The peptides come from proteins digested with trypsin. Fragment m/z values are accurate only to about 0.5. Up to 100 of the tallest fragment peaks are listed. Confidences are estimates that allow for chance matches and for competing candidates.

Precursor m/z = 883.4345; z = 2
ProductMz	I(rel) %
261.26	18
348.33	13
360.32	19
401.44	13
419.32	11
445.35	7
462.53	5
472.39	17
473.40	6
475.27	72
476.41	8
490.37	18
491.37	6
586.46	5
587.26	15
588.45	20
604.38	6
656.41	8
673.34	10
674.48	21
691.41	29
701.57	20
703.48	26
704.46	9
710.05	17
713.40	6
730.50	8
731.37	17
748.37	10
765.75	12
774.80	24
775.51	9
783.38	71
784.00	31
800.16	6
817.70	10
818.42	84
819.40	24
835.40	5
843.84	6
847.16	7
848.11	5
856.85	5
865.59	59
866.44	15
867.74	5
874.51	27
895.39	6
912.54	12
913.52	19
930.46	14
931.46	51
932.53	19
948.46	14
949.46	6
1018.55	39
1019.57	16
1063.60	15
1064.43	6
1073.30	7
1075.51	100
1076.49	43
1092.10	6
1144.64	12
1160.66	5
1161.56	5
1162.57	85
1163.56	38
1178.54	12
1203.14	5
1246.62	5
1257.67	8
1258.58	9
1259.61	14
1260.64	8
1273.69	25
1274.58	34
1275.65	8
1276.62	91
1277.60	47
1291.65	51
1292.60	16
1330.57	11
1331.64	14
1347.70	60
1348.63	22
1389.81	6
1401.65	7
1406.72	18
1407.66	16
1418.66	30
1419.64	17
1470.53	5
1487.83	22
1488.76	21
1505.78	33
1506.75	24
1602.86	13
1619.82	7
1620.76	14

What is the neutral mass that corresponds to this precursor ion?
It comes to 1764.854 Da, via (m/z − 1.00728) × 2.

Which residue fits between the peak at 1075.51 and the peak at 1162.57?
The observed gap, 87.06, agrees with the residue mass of serine (S), 87.03.

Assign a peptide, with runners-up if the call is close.
SLFAANSGSLDDIDVNK
Est. probability: 0.99

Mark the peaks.
m/z 261.26: y(2)
m/z 348.33: b(3)
m/z 360.32: y(3)
m/z 419.32: b(4)
m/z 472.39: b(5)-H2O
m/z 473.40: b(5)-H2O iso1
m/z 475.27: y(4)
m/z 476.41: y(4) iso1
m/z 490.37: b(5)
m/z 491.37: b(5) iso1
m/z 586.46: b(6)-H2O
m/z 587.26: b(6)-NH3
m/z 588.45: y(5)
m/z 604.38: b(6)
m/z 673.34: b(7)-H2O
m/z 674.48: y(13)^2 or b(7)-NH3
m/z 691.41: b(7)
m/z 703.48: y(6)
m/z 704.46: y(6) iso1
m/z 710.05: y(14)^2
m/z 731.37: b(8)-NH3
m/z 748.37: b(8)
m/z 783.38: y(15)^2
m/z 818.42: y(7)
m/z 819.40: y(7) iso1
m/z 835.40: b(9)
m/z 874.51: p-H2O^2
m/z 913.52: y(8)-H2O
m/z 930.46: b(10)-H2O
m/z 931.46: y(8)
m/z 932.53: y(8) iso1
m/z 948.46: b(10)
m/z 949.46: b(10) iso1
m/z 1018.55: y(9)
m/z 1019.57: y(9) iso1
m/z 1063.60: b(11)
m/z 1064.43: b(11) iso1
m/z 1075.51: y(10)
m/z 1076.49: y(10) iso1
m/z 1160.66: b(12)-H2O
m/z 1162.57: y(11)
m/z 1163.56: y(11) iso1
m/z 1178.54: b(12)
m/z 1258.58: y(12)-H2O
m/z 1259.61: y(12)-NH3
m/z 1260.64: y(12)-NH3 iso1
m/z 1273.69: b(13)-H2O
m/z 1274.58: b(13)-NH3
m/z 1275.65: b(13)-NH3 iso1
m/z 1276.62: y(12)
m/z 1277.60: y(12) iso1
m/z 1291.65: b(13)
m/z 1292.60: b(13) iso1
m/z 1347.70: y(13)
m/z 1348.63: y(13) iso1
m/z 1401.65: y(14)-NH3
m/z 1406.72: b(14)
m/z 1407.66: b(14) iso1
m/z 1418.66: y(14)
m/z 1419.64: y(14) iso1
m/z 1487.83: b(15)-H2O
m/z 1505.78: b(15)
m/z 1506.75: b(15) iso1
m/z 1619.82: b(16)